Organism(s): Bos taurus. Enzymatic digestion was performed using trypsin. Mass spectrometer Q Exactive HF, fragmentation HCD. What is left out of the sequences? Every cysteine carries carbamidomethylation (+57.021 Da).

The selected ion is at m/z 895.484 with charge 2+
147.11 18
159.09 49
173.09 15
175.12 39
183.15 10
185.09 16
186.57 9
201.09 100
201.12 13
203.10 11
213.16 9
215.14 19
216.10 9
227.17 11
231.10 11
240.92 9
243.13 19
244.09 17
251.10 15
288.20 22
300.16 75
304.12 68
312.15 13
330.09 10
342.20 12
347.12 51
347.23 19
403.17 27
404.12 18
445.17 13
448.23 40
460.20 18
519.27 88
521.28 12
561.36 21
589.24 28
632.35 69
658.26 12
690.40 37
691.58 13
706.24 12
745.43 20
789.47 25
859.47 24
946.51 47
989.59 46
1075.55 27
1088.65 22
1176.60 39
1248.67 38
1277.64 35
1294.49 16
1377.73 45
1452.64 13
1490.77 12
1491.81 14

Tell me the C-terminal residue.
Lysine, written K.

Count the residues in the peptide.
16 residues.

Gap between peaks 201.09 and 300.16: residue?
That is a gap of 99.07, so it matches valine (V) (residue mass 99.07).

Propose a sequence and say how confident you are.
1. AEVLECVSLVELTSLK | 0.99

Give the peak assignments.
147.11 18 y1
159.09 49 unknown
173.09 15 a2
175.12 39 unknown
183.15 10 unknown
185.09 16 unknown
186.57 9 unknown
201.09 100 b2
201.12 13 unknown
203.10 11 unknown
213.16 9 unknown
215.14 19 unknown
216.10 9 unknown
227.17 11 unknown
231.10 11 unknown
240.92 9 unknown
243.13 19 unknown
244.09 17 unknown
251.10 15 unknown
288.20 22 unknown
300.16 75 b3
304.12 68 unknown
312.15 13 unknown
330.09 10 unknown
342.20 12 int(EVL)
347.12 51 unknown
347.23 19 y3
403.17 27 int(LEC)
404.12 18 unknown
445.17 13 unknown
448.23 40 unknown
460.20 18 unknown
519.27 88 unknown
521.28 12 unknown
561.36 21 y5
589.24 28 unknown
632.35 69 unknown
658.26 12 unknown
690.40 37 y6
691.58 13 unknown
706.24 12 unknown
745.43 20 unknown
789.47 25 y7
859.47 24 unknown
946.51 47 unknown
989.59 46 y9
1075.55 27 unknown
1088.65 22 y10
1176.60 39 unknown
1248.67 38 y11
1277.64 35 unknown
1294.49 16 unknown
1377.73 45 y12
1452.64 13 unknown
1490.77 12 unknown
1491.81 14 unknown

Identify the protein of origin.
Adenine phosphoribosyltransferase (APRT, Q56JW4), residues 148 to 163.